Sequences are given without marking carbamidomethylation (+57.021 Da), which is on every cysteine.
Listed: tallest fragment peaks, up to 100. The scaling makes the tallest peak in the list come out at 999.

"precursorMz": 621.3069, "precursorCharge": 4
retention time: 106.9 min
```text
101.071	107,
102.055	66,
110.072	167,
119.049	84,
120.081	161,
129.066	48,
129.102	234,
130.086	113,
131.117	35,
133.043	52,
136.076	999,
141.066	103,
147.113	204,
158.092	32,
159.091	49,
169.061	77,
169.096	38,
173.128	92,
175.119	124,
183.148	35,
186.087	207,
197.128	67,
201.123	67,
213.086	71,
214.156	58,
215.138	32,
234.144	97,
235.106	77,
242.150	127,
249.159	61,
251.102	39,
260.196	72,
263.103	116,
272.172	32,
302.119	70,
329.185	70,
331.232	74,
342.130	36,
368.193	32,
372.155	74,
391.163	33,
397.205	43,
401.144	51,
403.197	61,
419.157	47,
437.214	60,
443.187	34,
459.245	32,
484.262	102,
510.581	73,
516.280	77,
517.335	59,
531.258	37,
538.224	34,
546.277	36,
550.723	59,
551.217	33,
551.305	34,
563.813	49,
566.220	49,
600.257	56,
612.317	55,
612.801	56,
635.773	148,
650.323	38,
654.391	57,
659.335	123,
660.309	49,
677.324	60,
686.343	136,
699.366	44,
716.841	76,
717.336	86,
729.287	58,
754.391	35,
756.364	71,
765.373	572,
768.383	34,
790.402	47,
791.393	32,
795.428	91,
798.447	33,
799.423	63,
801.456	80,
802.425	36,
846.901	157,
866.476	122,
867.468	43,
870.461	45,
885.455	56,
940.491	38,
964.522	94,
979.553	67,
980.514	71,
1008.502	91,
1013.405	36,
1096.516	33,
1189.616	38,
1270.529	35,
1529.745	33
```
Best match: ANYSLQIYPDESHYFHSVALK
Confidence: 0.99
Other contenders: none found
Modified residues: none
Chemical formula: C115H164N28O34
Monoisotopic mass: 2481.1965 Da
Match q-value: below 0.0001
Protein match: A-type potassium channel modulatory protein DPP6 (Dpp6, Q9Z218)
Residues: 751-771
Species: Mus musculus
Order not shown by the fragments: A1-N2, Y3-Q6, E11-S12, S17-V18
What each peak is:
101.071	imm. Q
102.055	imm. E
110.072	imm. H
120.081	imm. F
129.102	y1-H2O
130.086	y1-NH3
136.076	imm. Y
147.113	y1
158.092	a2
169.061	b2-NH3
173.128	SL-CO internal
186.087	b2
201.123	SL internal
213.086	PD internal
214.156	LQ-CO internal
242.150	LQ internal
251.102	YS internal
260.196	y2
331.232	y3
342.130	PDE internal
419.157	b4-NH3
510.581	y13^3+
517.335	y5
531.258	b5-H2O
551.305	y9^2+
566.220	PDESH internal
650.323	y11-H2O^2+
654.391	y6
659.335	y11^2+
660.309	b6-NH3
677.324	b6
716.841	y12^2+
729.287	PDESHY internal
756.364	y13-H2O^2+
765.373	y13^2+
790.402	b7
801.456	y7
846.901	y14^2+
964.522	y8
1529.745	y13

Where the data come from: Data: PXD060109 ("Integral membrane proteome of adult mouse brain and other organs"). The sample originates from Mus musculus. Experimental condition: genotype: wild type; material: forebrain; extract: integral membrane fraction (carbonate-extracted); time: adult. Enzyme: trypsin.